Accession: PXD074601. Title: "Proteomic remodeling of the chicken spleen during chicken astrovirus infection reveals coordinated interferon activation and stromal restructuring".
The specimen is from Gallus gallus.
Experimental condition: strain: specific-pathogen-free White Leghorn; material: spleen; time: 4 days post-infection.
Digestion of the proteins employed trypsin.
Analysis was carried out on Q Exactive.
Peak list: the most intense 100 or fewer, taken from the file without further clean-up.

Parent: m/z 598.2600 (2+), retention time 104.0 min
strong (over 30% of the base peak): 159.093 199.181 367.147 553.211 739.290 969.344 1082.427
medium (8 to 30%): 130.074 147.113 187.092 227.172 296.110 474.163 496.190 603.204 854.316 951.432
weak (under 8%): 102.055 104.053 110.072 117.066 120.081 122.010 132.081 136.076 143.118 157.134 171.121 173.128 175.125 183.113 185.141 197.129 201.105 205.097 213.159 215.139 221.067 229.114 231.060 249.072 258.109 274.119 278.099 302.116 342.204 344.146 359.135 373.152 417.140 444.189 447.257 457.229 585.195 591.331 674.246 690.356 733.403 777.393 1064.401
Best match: ILDDWGEAC[Methylthio]K
P(correct): 99%
PTMs: methylthio (MMTS) blocking on C9
Chemical formula: C51H78N12O17S2
Precursor error: +0.4 ppm
Bond coverage: 9 of 9
Protein's organism: Gallus gallus
Measured neutral mass: 1194.505 Da
Stretches of unproven order: none
Assignments:
- imm. E, 102.06
- y1, 147.11
- imm. W, 159.09
- a2, 199.18
- int(DD), 231.06
- int(GEA), 258.11
- int(DW-CO), 274.12
- y2-H2O, 278.10
- y2, 296.11
- int(DW), 302.12
- b3, 342.20
- int(LDD), 344.15
- int(DWG), 359.14
- y3, 367.15
- int(WGE), 373.15
- int(DDW), 417.14
- int(WGEA), 444.19
- b4, 457.23
- int(DDWG), 474.16
- y4, 496.19
- y5, 553.21
- y6, 739.29
- y7, 854.32
- y8, 969.34
- y9, 1082.43